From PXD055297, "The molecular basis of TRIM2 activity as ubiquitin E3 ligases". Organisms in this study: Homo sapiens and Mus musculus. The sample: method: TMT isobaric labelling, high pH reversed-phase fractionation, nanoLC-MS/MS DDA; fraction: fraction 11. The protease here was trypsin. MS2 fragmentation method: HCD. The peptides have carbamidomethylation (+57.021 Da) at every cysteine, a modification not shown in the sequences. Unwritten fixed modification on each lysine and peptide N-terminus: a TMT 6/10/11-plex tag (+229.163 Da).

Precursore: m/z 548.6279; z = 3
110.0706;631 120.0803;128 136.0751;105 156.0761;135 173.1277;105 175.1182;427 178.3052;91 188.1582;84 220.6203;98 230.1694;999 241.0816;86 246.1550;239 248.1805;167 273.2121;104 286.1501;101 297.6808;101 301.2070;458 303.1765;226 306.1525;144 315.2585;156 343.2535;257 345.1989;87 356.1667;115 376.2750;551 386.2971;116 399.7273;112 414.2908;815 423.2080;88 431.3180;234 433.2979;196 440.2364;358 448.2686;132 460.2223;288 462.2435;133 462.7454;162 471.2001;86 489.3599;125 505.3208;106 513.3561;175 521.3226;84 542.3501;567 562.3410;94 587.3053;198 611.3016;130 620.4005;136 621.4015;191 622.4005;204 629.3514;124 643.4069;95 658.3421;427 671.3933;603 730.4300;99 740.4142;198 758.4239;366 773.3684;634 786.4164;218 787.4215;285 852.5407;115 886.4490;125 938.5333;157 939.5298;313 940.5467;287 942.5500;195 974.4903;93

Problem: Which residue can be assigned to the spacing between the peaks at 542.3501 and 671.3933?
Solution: Between the peaks lies a gap of 129.0432, matching glutamate (E), for which the residue mass is 129.0426.

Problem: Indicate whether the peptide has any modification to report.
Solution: Nope.

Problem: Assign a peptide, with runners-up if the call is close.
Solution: {"ALQESIDAFHQR": "99%"}

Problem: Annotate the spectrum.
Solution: 230.1694 whole tag | 414.2908 b2 | 773.3684 y6 | 110.0706 immonium H | 671.3933 b4 | 542.3501 b3 | 301.2070 b1 | 175.1182 y1 | 658.3421 y5 | 758.4239 b5 | 440.2364 y3 | 303.1765 y2 | 587.3053 y4 | 740.4142 b5-H2O | 120.0803 immonium F | 886.4490 y7 | 386.2971 a2 | 273.2121 a1 | 286.1501 y2-NH3 | 730.4300 a5 | 220.6203 y3 2+ | 423.2080 y3-NH3 | 471.2001 int(DAFH)

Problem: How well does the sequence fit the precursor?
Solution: Computed m/z 548.6283, giving -0.7 ppm error.

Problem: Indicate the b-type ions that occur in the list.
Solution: b1, b2, b3, b4 and b5.